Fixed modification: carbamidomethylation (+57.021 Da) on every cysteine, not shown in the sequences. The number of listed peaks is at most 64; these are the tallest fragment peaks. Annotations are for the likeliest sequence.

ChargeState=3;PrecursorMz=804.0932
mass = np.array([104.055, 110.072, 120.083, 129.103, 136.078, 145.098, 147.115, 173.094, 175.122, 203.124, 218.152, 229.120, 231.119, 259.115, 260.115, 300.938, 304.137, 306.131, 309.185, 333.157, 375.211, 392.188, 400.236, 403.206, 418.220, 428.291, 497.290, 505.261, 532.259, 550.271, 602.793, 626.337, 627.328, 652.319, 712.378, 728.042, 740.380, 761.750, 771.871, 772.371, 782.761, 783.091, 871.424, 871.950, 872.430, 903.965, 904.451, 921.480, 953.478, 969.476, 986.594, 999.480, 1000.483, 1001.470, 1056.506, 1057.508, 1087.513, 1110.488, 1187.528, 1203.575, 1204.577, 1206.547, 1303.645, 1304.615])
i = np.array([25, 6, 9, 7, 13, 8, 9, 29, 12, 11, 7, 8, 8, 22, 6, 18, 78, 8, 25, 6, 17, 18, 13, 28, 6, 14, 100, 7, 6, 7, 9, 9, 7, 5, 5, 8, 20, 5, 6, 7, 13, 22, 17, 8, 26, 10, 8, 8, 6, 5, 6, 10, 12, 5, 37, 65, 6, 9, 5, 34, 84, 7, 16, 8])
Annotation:
ion	m/z
immonium M	104.06
immonium H	110.07
y_1-H2O	129.10
immonium Y	136.08
y_1	147.12
y_2	218.15
b_2	229.12
b_3	392.19
y_4	428.29
b_4	505.26
b_11-H2O^2	627.33
y_6	712.38
y_16^2	903.97
y_17^2	953.48
y_8	969.48
b_8-NH3	999.48
b_9	1087.51
Top hit: IDYIVHQM(ox)ALAGLEQHM(ox)PLAK 0.99
Molecular formula: C107H172N28O31S2
Calculated mass: 2409.2185 Da
Bonds covered: 10 of 20
Protein: Aldehyde-alcohol dehydrogenase (CKN69_12380, A0A2R8A1J6)
Location: 42-62
Taxon: Carnobacterium divergens
Neutral mass: 2409.258 Da
Probably co-isolated: TAMVFGQMNEPPGAR [z=2] - b_2 173.09, y_1 175.12, b_3 304.14, y_4 400.24, b_4 403.21, y_5 497.29, b_5 550.27

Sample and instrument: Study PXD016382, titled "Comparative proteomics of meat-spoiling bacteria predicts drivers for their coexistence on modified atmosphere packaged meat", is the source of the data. Sample details: material: bacterial cells; medium: meat simulation medium; time: exponential growth phase. Peptides were produced with trypsin as the protease. Spectra were recorded on Q Exactive HF-X using HCD fragmentation.